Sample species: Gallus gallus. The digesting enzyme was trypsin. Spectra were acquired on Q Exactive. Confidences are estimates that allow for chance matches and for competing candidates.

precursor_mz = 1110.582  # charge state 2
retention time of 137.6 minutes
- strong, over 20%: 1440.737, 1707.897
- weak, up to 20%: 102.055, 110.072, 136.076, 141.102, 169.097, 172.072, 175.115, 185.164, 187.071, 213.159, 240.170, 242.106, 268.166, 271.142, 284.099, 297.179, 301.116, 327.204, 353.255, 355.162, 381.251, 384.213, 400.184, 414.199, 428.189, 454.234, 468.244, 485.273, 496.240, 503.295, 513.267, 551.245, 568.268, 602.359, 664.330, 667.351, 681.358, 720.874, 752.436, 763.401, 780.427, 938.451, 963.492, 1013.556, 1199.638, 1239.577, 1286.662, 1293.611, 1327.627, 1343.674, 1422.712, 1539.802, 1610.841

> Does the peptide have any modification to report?
The answer is no.

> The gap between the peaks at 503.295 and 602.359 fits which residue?
Gap: 99.064 | Match: valine (V) | Residue mass: 99.068

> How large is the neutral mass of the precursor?
2219.149 Da, found by subtracting 1.00728 from the m/z and multiplying the difference by 2.

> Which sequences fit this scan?
1. IVNGEPAVPGSWPWQVSLQR, almost certain

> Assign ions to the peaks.
102.055 -> immonium E, 141.102 -> internal PA-CO, 169.097 -> internal PA, 172.072 -> internal NG, 185.164 -> a2, 187.071 -> internal GE, 213.159 -> b2, 268.166 -> internal PAV, 271.142 -> internal VNG, 301.116 -> internal NGE, 327.204 -> b3, 355.162 -> internal GEPA, 400.184 -> internal VNGE, 485.273 -> a5, 496.240 -> b5-NH3, 503.295 -> y4, 513.267 -> b5, 602.359 -> y5, 664.330 -> b7-NH3, 681.358 -> b7, 720.874 -> y12^2, 752.436 -> a8, 763.401 -> b8-NH3, 780.427 -> b8, 1013.556 -> y8, 1199.638 -> y9, 1286.662 -> y10, 1343.674 -> y11, 1422.712 -> y12-H2O, 1440.737 -> y12, 1539.802 -> y13, 1610.841 -> y14, 1707.897 -> y15

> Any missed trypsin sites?
Zero.

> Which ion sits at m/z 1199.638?
The ion observed at m/z 1199.638 is y9. It represents the last 9 residues (WPWQVSLQR), charge 1+.

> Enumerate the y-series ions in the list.
y4, y5, y8, y9, y10, y11, y12, y13, y14 and y15.

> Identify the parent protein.
chymotrypsin (LOC121106428, H9KYN7), residues 40 to 59.